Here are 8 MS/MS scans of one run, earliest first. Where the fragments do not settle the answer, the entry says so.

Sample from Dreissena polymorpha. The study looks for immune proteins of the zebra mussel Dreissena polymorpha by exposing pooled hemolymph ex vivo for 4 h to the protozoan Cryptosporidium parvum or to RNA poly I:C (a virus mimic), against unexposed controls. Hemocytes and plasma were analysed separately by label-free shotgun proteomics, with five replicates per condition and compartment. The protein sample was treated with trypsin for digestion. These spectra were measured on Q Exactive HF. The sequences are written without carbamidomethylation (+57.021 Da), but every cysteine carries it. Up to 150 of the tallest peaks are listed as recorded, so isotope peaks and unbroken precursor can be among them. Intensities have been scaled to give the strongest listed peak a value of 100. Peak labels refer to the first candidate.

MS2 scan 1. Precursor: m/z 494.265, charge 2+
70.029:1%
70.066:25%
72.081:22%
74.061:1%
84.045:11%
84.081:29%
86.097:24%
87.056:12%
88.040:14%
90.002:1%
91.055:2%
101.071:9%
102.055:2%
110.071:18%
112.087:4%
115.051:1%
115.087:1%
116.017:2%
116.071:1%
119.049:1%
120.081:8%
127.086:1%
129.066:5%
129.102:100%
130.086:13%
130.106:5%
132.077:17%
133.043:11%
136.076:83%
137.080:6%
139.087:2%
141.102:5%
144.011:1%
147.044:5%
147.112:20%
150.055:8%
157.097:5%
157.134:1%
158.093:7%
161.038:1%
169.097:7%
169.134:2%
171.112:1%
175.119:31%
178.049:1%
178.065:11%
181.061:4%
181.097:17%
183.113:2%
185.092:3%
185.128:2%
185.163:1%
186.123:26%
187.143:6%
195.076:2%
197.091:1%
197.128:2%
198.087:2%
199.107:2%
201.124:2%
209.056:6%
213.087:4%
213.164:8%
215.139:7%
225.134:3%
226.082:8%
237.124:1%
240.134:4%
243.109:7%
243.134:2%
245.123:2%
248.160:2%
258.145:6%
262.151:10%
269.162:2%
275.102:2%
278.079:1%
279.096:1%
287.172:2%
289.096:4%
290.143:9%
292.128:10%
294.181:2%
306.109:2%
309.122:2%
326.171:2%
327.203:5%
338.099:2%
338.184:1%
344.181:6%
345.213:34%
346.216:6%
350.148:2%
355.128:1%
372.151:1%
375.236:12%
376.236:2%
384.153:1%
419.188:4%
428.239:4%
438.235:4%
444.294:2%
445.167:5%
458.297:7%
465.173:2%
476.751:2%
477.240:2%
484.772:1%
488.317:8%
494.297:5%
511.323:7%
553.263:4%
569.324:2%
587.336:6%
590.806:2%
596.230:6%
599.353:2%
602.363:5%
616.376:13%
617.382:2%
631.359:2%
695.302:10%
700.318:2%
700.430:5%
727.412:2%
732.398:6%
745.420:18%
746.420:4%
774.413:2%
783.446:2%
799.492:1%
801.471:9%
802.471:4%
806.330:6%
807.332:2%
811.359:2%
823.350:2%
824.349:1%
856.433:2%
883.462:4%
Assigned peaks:
y1: 175.119
immonium L/I: 86.097
y6: 745.420
y5: 616.376
y3: 375.236
a1: 87.056
immonium E-H2O: 84.045
y2: 262.151
immonium Q: 101.071
b2-NH3: 226.082
y4: 488.317
b2: 243.109
y1-NH3: 158.093
y6 iso1: 746.420
immonium R-NH3: 112.087
y7-H2O^2: 428.239
immonium E: 102.055
y5 iso1: 617.382
y6-H2O: 727.412
y2-NH3: 245.123
y5-NH3: 599.353
y3 iso1: 376.236
b3-NH3: 355.128
b3: 372.151
Likeliest peptide: NQEQILSR, 95%
Further peaks fit a co-eluting peptide: GKTIELPTK (2+, m/z 493.80): y1 147.112, b2 186.123, y2 248.160, b3 287.172, y3 345.213, y4 458.297, y5 587.336, y7 801.471

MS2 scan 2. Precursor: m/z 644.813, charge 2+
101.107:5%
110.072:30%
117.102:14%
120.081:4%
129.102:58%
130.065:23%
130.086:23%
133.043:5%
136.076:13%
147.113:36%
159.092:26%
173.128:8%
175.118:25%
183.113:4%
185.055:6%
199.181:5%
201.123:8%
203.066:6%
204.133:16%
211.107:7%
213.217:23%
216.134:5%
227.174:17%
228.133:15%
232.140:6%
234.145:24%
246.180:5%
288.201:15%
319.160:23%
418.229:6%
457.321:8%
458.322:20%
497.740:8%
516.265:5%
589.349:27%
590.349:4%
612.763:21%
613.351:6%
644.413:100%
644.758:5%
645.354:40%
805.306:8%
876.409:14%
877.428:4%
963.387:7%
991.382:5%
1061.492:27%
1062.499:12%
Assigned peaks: nothing assigned
Likeliest peptide: not identified

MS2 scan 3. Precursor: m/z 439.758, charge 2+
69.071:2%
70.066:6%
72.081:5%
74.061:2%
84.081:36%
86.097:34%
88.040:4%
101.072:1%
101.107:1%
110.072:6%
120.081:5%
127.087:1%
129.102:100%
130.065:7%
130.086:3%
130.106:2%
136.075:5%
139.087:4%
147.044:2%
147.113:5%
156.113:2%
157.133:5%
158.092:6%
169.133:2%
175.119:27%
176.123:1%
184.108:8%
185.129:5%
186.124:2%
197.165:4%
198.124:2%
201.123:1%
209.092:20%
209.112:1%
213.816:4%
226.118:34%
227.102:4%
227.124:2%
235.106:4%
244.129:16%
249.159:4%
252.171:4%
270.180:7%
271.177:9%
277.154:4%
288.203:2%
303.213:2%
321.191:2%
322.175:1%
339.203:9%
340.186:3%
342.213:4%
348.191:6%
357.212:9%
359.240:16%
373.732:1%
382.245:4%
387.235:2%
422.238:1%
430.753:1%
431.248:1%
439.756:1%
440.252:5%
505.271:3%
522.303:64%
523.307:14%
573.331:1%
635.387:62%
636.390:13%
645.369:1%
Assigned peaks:
y4: 522.303
y5: 635.387
immonium K-NH3: 84.081
immonium L/I: 86.097
b2-H2O: 226.118
y1: 175.119
y3: 359.240
b2: 244.129
y4 iso1: 523.307
y5 iso1: 636.390
b3-H2O: 339.203
y2-NH3: 271.177
b3: 357.212
LYA internal: 348.191
y1-NH3: 158.092
immonium Y: 136.075
AI internal: 185.129
AI-CO internal: 157.133
YA internal: 235.106
y3-NH3: 342.213
LY internal: 277.154
LY-CO internal: 249.159
y6^2: 382.245
b2-NH3: 227.102
a1: 88.040
b3-NH3: 340.186
y4-NH3: 505.271
y2: 288.203
b2-H2O iso1: 227.124
p-H2O^2: 430.753
p-NH3^2: 431.248
p^2: 439.756
y1 iso1: 176.123
y6-NH3^2: 373.732
immonium K: 101.107
Likeliest peptide: DKLYAIR, 95%

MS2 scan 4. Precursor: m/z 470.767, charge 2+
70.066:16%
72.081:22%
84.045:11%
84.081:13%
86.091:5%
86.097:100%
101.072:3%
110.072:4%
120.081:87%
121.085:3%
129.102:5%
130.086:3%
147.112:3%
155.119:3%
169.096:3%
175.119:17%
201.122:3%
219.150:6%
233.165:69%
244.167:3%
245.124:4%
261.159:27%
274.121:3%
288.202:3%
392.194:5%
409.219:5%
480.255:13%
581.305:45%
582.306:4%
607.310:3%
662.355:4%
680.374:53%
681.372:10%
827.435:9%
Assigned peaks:
immonium L/I: 86.097
immonium F: 120.081
a2: 233.165
y6: 680.374
y5: 581.305
b2: 261.159
immonium V: 72.081
y1: 175.119
y4: 480.255
y6 iso1: 681.372
y7: 827.435
y3: 409.219
y3-NH3: 392.194
y5 iso1: 582.306
y6-H2O: 662.355
y2-NH3: 245.124
VT internal: 201.122
immonium F iso1: 121.085
Likeliest peptide: LFVTAFSR, 95%

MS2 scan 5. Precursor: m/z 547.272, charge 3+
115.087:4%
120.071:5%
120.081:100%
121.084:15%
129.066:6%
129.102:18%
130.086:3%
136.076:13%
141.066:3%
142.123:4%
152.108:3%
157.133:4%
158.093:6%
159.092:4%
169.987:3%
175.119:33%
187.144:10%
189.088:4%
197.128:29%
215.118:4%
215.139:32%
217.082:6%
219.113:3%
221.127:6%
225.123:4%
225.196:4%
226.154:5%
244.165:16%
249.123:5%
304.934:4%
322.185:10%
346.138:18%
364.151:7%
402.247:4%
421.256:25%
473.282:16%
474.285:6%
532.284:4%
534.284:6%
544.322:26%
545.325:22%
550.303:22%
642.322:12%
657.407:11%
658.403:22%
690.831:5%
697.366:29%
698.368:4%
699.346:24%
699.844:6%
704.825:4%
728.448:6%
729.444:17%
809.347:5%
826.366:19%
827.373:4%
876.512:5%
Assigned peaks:
immonium F: 120.081
y1: 175.119
a2: 215.139
y5: 697.366
y3: 421.256
y11^2: 699.346
y4: 550.303
b7-H2O: 826.366
immonium F iso1: 121.084
y10^2: 642.322
y2: 322.185
y11^2 iso1: 699.844
y1-NH3: 158.093
y8^2: 534.284
y11-NH3^2: 690.831
y5 iso1: 698.368
y4-H2O: 532.284
b7-H2O iso1: 827.373
b2-H2O: 225.123
Likeliest peptide: ELNSERDVFEVFR, 98%
Further peaks fit a co-eluting peptide: DTFALAAAVGR (2+, m/z 546.30): b2 217.082, b3 364.151, y4 402.247, y5 473.282, y6 544.322, y7 657.407

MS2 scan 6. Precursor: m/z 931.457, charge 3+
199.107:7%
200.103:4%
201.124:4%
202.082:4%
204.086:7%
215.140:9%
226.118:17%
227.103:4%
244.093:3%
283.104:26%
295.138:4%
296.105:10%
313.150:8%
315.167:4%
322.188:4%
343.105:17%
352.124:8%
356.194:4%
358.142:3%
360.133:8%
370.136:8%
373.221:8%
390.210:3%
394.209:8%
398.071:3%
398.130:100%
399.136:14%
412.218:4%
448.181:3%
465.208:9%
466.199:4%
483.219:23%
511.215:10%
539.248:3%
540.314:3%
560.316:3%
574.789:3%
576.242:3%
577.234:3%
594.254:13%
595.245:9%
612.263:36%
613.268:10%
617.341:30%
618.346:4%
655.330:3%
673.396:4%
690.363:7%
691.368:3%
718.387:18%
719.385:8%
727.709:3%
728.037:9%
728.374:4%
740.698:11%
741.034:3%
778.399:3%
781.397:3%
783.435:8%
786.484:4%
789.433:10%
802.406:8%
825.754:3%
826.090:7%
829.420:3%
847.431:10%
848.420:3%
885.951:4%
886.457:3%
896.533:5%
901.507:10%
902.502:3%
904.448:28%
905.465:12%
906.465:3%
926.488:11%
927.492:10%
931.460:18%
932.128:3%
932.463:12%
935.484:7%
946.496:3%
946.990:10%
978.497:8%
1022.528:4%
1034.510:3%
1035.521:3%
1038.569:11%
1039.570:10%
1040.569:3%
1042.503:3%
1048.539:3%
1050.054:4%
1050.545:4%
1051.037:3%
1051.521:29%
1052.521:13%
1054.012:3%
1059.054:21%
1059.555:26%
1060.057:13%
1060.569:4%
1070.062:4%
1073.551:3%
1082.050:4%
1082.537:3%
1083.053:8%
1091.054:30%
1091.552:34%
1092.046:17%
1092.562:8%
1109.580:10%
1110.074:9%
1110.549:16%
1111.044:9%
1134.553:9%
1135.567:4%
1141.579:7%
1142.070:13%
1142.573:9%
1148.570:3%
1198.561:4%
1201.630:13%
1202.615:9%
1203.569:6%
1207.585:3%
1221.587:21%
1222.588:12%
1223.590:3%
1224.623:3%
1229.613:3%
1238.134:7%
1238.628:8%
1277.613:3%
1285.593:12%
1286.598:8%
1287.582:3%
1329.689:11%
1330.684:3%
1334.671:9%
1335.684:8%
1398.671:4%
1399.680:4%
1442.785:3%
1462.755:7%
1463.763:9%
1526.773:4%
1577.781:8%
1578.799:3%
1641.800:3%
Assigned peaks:
b4: 398.130
b6: 612.263
y19^2 iso1: 1091.552
y5: 617.341
y19^2: 1091.054
y9: 1051.521
y8: 904.448
y19-CH4SO^2 iso1: 1059.555
b3: 283.104
a5: 483.219
y19-CH4SO^2: 1059.054
y11-CH4SO: 1221.587
y6: 718.387
p^3: 931.460
PQ internal: 226.118
y19^2 iso2: 1092.046
b4 iso1: 399.136
b6-H2O: 594.254
y19-CH4SO^2 iso2: 1060.057
y9 iso1: 1052.521
y11-CH4SO iso1: 1222.588
y11: 1285.593
b6 iso1: 613.268
y7: 847.431
y20-CH4SO^2: 1109.580
b5: 511.215
IT internal: 215.140
b11-NH3: 1134.553
y12-CH4SO: 1334.671
y20-CH4SO^2 iso1: 1110.074
y3: 373.221
a4: 370.136
y11 iso1: 1286.598
y12-CH4SO iso1: 1335.684
PQS internal: 313.150
y6 iso1: 719.385
y17^2: 978.497
b15-NH3: 1577.781
y20^2: 1141.579
TP internal: 199.107
y12 iso1: 1399.680
y10: 1198.561
y5 iso1: 618.346
QSV internal: 315.167
LS internal: 201.124
PQSV internal: 412.218
y3-NH3: 356.194
y13: 1526.773
y12: 1398.671
y19-H2O^2: 1082.050
PQS-H2O internal: 295.138
y14: 1641.800
y17-CH4SO^2: 946.496
y11-CH4SO iso2: 1223.590
y19-NH3^2: 1082.537
PQSVK internal: 540.314
y7-H2O: 829.420
Likeliest peptide: (pyro)-QGNDITPQSVKDKLSM(ox)FGETPFPTR, 99%

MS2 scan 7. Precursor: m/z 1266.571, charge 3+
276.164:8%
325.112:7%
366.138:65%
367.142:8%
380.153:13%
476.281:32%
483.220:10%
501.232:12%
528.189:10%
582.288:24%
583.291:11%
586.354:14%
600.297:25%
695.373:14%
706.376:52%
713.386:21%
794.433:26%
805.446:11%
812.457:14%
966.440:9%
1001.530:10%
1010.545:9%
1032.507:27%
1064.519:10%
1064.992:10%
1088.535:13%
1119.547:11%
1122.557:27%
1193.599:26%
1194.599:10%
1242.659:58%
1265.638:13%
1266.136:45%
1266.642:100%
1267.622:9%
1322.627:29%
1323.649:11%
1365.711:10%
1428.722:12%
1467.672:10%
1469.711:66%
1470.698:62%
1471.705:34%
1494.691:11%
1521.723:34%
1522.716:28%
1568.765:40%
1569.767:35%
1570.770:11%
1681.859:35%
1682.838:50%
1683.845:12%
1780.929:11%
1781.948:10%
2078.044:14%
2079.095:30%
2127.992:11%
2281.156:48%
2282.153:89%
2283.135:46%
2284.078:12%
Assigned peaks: nothing assigned
Likeliest peptide: unknown

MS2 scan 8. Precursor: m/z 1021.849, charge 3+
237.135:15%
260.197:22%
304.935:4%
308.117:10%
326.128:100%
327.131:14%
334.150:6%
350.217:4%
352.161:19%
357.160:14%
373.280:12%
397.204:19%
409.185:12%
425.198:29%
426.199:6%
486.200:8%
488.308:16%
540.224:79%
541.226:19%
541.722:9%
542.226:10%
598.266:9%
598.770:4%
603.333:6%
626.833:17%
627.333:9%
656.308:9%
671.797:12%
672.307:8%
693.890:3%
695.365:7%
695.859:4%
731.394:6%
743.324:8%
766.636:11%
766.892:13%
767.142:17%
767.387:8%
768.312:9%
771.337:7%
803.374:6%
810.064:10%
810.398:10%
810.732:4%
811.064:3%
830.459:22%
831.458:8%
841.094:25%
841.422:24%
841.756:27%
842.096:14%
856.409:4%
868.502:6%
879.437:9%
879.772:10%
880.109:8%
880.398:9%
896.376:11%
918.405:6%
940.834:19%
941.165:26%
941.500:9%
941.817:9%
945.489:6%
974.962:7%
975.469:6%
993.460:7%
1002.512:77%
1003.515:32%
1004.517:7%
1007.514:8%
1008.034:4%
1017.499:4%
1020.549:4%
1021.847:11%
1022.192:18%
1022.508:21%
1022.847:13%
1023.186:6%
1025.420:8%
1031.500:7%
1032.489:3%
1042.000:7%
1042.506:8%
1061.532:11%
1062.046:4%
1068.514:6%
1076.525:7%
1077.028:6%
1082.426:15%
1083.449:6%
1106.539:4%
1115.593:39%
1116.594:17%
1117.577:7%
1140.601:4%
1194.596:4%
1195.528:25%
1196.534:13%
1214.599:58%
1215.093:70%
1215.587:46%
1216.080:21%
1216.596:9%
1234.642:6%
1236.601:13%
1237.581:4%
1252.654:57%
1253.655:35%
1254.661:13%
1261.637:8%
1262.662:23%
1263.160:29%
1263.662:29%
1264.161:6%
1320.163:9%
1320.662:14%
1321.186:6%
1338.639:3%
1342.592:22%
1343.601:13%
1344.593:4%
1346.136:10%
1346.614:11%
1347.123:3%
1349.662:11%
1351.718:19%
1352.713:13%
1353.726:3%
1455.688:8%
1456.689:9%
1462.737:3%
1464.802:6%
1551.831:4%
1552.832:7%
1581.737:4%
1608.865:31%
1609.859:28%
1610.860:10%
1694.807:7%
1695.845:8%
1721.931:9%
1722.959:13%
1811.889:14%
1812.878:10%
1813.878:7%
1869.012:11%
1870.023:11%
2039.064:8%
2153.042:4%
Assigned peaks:
b3: 326.128
b5: 540.224
y9: 1002.512
y11: 1252.654
y10: 1115.593
y11 iso1: 1253.655
y9 iso1: 1003.515
y15: 1608.865
y23^2 iso1: 1263.160
b4: 425.198
y23^2 iso2: 1263.662
y15 iso1: 1609.859
b11: 1195.528
y23^2: 1262.662
y2: 260.197
y7: 830.459
b12: 1342.592
b5 iso1: 541.226
HVD internal: 352.161
y12: 1351.718
a4: 397.204
y11^2: 626.833
y10 iso1: 1116.594
y4: 488.308
HV internal: 237.135
b10: 1082.426
y24^2 iso1: 1320.662
b3 iso1: 327.131
b17: 1811.889
PMQ internal: 357.160
b11 iso1: 1196.534
y11 iso2: 1254.661
y12 iso1: 1352.713
b12 iso1: 1343.601
y3: 373.280
b12^2: 671.797
GHVD internal: 409.185
y17 iso1: 1870.023
p^3: 1021.847
y17: 1869.012
b8: 896.376
b5 iso2: 542.226
b17 iso1: 1812.878
b3-H2O: 308.117
y15 iso2: 1610.860
b25^2: 1346.136
y11^2 iso1: 627.333
y24^2: 1320.163
PMQEGL internal: 656.308
b7: 768.312
y16: 1721.931
b11^2: 598.266
b13 iso1: 1456.689
PMQE internal: 486.200
b9: 1025.420
b13: 1455.688
y7 iso1: 831.458
b17 iso2: 1813.878
y9 iso2: 1004.517
b18^2: 974.962
b16-H2O: 1694.807
y14 iso1: 1552.832
b19^2: 1031.500
y5: 603.333
b4 iso1: 426.199
b18^2 iso1: 975.469
y13: 1464.802
y6: 731.394
y8: 945.489
y23^2 iso3: 1264.161
y11-H2O: 1234.642
b11^2 iso1: 598.770
y14: 1551.831
b15-H2O: 1581.737
LVH internal: 350.217
b12 iso2: 1344.593
y12 iso2: 1353.726
Likeliest peptide: MGHVDPMQEGLFIGSLVHIGDVQDDILK, 99%